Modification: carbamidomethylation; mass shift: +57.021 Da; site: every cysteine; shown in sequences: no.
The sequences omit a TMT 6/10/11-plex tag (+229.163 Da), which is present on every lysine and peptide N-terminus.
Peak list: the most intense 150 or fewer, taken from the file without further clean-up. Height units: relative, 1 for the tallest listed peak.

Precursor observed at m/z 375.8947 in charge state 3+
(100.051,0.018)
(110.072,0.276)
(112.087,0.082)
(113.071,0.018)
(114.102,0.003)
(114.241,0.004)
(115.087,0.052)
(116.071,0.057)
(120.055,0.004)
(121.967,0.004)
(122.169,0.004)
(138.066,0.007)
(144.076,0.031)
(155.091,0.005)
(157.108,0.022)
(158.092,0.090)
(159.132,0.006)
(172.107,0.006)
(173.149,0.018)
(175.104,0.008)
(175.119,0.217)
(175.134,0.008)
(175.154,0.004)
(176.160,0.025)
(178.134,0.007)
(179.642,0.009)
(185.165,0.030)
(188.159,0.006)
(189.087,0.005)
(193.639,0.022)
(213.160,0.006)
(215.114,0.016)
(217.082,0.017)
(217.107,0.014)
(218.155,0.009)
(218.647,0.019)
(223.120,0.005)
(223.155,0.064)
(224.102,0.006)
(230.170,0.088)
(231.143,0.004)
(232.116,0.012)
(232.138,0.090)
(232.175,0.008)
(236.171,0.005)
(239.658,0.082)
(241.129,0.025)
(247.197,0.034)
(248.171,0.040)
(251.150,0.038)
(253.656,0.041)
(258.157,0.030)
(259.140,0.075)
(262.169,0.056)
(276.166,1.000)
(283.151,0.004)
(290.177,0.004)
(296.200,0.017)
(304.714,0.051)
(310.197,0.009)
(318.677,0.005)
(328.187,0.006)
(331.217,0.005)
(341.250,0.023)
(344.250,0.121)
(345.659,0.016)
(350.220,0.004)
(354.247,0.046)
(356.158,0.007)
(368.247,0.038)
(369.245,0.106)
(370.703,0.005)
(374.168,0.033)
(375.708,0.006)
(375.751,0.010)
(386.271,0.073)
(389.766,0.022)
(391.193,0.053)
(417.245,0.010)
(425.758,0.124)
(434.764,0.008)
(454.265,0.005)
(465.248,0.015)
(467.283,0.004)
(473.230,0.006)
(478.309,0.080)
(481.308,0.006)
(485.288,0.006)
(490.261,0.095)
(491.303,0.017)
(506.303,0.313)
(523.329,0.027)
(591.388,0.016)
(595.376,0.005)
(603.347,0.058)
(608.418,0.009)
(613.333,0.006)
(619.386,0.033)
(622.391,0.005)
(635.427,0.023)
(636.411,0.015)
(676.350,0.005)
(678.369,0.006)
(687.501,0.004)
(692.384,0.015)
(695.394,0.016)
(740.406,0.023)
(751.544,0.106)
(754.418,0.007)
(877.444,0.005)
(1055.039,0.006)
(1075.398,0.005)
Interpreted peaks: 175.12 y1 +R, 276.17 y2 +T, 391.19 y3 +D, 490.26 y4 +V, 603.35 y5 +I, 740.41 y6 +H, 370.70 y6++, 386.27 b1 +R, 193.64 b1++, 523.33 b2 +H, 262.17 b2++, 636.41 b3 +I, 368.25 b4++ +V, 425.76 b5++ +D, 157.11 y1-H2O, 158.09 y1-NH3, 258.16 y2-H2O, 259.14 y2-NH3, 374.17 y3-NH3, 473.23 y4-NH3, 506.30 b2-NH3, 253.66 b2-NH3++, 619.39 b3-NH3, 310.20 b3-NH3++, 417.25 b5-NH3++, 608.42 a3, 185.17 internal IV-CO, 189.09 internal DT-CO, 213.16 internal IV, 217.08 internal DT, 223.16 internal HI-CO, 251.15 internal HI, 328.19 internal IVD, 350.22 internal HIV, 465.25 internal HIVD, 110.07 immonium H, 112.09 immonium R-NH3, 230.17 cleaved tag
Putative peptide: RHIVDTR 0.99
PTMs: only the fixed ones
Elemental formula: C45[13C]4H85N16[15N]O13
Theoretical neutral mass: 1124.6617 Da
Source protein: cGMP-dependent protein kinase 1 (PRKG1, Q13976)
Protein's organism: Homo sapiens
Precursor neutral mass: 1124.662 Da

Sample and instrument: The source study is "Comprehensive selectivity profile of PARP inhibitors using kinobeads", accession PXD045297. The sample material stems from Homo sapiens. Sample details: material: lysate mix of HEK293, K-562, HepG2 cells and placenta; method: kinobeads pull-down, TMT labelled. The peptides result from digestion with trypsin.